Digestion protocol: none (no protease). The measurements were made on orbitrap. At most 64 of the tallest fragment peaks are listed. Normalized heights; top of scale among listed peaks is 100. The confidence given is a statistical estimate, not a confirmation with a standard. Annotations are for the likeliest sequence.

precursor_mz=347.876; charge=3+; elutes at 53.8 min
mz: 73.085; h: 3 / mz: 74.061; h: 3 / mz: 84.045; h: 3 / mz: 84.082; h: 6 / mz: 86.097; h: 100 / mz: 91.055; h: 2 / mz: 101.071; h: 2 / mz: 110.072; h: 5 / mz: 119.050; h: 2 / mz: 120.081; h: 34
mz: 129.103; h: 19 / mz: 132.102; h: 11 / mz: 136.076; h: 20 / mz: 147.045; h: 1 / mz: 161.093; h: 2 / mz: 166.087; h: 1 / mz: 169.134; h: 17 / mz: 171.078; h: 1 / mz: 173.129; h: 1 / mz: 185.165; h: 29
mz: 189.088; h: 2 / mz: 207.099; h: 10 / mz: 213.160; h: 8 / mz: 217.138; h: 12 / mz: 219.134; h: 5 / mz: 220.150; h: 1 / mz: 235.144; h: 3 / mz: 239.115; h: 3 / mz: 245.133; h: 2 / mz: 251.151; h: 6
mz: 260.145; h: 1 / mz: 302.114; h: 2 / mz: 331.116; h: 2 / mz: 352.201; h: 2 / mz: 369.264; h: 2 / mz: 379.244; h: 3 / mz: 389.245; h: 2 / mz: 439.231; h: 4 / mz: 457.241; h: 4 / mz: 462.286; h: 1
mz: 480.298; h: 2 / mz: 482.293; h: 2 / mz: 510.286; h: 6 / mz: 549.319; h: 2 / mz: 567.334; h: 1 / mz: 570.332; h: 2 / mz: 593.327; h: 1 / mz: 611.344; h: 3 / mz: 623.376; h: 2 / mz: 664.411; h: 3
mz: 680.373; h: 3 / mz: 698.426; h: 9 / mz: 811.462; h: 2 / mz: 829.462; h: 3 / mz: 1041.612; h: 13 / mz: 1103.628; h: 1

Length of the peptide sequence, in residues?
9 residues in total.

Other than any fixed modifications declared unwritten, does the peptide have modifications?
No modifications to list.

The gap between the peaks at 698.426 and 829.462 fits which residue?
Peak-to-peak difference 131.036; matches methionine (M), residue mass 131.040.

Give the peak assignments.
74.061	immonium T
84.082	immonium K-NH3
86.097	immonium L/I
110.072	immonium H
132.102	y1
161.093	int(TS-CO)
171.078	int(TS-H2O)
185.165	a2
189.088	int(TS)
213.160	b2
217.138	int(LM-CO)
219.134	y2
239.115	int(HT)
245.133	int(LM)
251.151	int(IH)
260.145	int(MK)
352.201	int(IHT)
379.244	int(KIH)
439.231	y4-H2O
457.241	y4
480.298	int(KIHT)
510.286	int(MKIH)
698.426	y6
829.462	y7
1041.612	prec

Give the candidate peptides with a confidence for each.
VLMKIHTSL
Assignment confidence: secure

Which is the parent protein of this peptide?
GPI ethanolamine phosphate transferase 2, catalytic subunit (PIGG, Q5H8A4), residues 242 to 250.

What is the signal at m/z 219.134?
What appears at m/z 219.134 is y2, namely the last 2 residues (SL), charge 1+.